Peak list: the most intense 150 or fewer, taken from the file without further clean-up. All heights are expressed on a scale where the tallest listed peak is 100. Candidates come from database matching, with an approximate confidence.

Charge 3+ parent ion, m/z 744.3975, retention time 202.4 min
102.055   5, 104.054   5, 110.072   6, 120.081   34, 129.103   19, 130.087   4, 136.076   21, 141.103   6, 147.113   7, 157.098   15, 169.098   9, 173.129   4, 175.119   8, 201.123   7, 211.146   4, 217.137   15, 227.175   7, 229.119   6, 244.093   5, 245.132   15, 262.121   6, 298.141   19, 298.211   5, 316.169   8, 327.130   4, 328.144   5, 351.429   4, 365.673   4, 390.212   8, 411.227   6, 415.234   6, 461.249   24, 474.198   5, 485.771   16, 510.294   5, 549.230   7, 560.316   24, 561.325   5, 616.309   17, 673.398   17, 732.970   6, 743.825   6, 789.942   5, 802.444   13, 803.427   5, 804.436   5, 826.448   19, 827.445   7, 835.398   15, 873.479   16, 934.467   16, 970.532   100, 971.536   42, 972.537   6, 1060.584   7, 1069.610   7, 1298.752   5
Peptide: (ac)-M(ox)LAVFSGAVVEVPAELVAAGSR
Certainty: 99%
Formula: C99H163N25O31S; Precursor error: +1.8 ppm; Bond coverage: 11 of 21; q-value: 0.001; Measured neutral mass: 2230.171 Da; Residues whose order the peaks leave open: M1-A8, V10-E11, A19-S21
What each peak is: 970.532 y10 | 971.536 y10 isotope | 120.081 Imm-F | 461.249 y5 | 560.316 y6 | 298.141 int(PAE) | 673.398 y7 | 485.771 y10^2+ | 934.467 b9 | 873.479 y9 | 835.398 b8 | 802.444 y8 | 169.098 int(PA) | 390.212 y4 | 175.119 y1 | 1069.610 y11 | 201.123 int(VE-CO) | 411.227 int(PAEL) | 229.119 int(VE) | 972.537 y10 2nd isotope | 141.103 int(PA-CO) | 104.054 Imm-M | 510.294 int(PAELV) | 102.055 Imm-E

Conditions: The peptides result from digestion with trypsin. Mass spectrometer used: Q Exactive.